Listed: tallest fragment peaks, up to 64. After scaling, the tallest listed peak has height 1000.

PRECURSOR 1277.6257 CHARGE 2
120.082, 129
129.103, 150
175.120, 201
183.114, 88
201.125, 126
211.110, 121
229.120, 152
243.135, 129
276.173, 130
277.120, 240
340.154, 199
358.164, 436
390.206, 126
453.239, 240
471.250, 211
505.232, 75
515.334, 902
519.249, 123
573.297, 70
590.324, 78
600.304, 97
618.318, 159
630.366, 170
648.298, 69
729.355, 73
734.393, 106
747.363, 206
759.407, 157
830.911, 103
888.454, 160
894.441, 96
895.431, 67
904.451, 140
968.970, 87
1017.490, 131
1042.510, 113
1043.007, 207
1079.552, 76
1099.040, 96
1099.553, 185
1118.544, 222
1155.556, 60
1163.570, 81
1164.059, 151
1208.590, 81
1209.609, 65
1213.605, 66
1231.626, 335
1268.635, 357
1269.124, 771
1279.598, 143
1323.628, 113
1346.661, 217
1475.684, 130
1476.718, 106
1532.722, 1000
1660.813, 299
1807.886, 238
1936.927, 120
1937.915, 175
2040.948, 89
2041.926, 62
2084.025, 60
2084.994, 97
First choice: EVELFEFKGEDLTEEEDGGIIR (almost certain, 99%)
Modifications: none; Elemental formula: C112H172N26O42; Precursor error: +9.6 ppm; Species: Homo sapiens; Stretches of unproven order: E1-V2, G18-I21
Assignments:
ion	m/z
immonium F	120.082
y_1	175.120
a_2	201.125
b_2-H2O	211.110
b_2	229.120
int EL	243.135
int FK	276.173
int FE	277.120
b_3-H2O	340.154
b_3	358.164
int ELF	390.206
b_4-H2O	453.239
b_4	471.250
y_5	515.334
int ELFE	519.249
a_5	590.324
b_5-H2O	600.304
b_5	618.318
y_6	630.366
b_6-H2O	729.355
b_6	747.363
y_7	759.407
y_15 2+	830.911
y_8	888.454
b_7	894.441
y_16 2+	904.451
y_17 2+	968.970
y_9	1017.490
y_18 2+	1042.510
y_18 2+ isotope	1043.007
b_9	1079.552
y_19 2+	1099.040
y_10	1118.544
y_20 2+	1163.570
b_10	1208.590
y_11-H2O	1213.605
y_11	1231.626
p-NH3 2+	1269.124
b_11	1323.628
y_12	1346.661
y_13	1475.684
y_14	1532.722
y_15	1660.813
y_16	1807.886
y_17	1936.927
y_17 isotope	1937.915

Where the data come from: The biological material was derived from Homo sapiens. Fragmented using HCD.